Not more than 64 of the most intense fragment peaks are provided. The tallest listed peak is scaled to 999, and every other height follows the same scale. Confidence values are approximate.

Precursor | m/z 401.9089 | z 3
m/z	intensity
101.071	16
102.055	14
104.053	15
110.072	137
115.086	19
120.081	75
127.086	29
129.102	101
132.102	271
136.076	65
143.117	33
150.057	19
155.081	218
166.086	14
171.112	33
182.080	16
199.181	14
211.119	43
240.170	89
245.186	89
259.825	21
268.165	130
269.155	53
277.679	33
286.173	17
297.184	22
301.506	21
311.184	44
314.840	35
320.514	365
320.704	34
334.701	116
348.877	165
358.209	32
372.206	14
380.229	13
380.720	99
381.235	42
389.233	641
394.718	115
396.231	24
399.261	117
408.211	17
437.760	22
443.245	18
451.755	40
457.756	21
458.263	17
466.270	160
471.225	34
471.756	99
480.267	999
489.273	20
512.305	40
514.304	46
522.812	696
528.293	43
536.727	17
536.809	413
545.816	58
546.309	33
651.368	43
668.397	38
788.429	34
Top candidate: ARAVRNHPGLL (99%)
Mods: none
Calculated mass: 1202.6996 Da
Bond coverage: 6 of 10
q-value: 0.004
Source protein: Pyruvate carboxylase, mitochondrial (PC, P11498)
Protein's organism: Homo sapiens
Neutral mass: 1202.705 Da
Order taken from the database: A1-R5
Peak labels: 132.102 y1, 245.186 y2, 399.261 y4, 277.679 b5++, 668.397 b6, 334.701 b6++, 451.755 b8++, 480.267 b9++, 536.809 b10++, 211.119 b2-NH3, 651.368 b6-NH3, 788.429 b7-NH3, 394.718 b7-NH3++, 443.245 b8-NH3++, 471.756 b9-NH3++, 528.293 b10-NH3++, 396.231 precursor-NH3+++, 127.086 int. PG-CO, 143.117 int. AV-CO, 155.081 int. PG, 171.112 int. AV, 268.165 int. PGL, 408.211 int. RNH, 110.072 H immonium

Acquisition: The sample was sourced from Homo sapiens. Sample details: material: prefrontal cortex, sarkosyl-insoluble filament extract; clinical group: FTLD-TDP type C; extract: sarkosyl-insoluble, chymotrypsin digest; fraction: 3. Digest: chymotrypsin. The measurements used Q Exactive Plus as the mass spectrometer and HCD for fragmentation.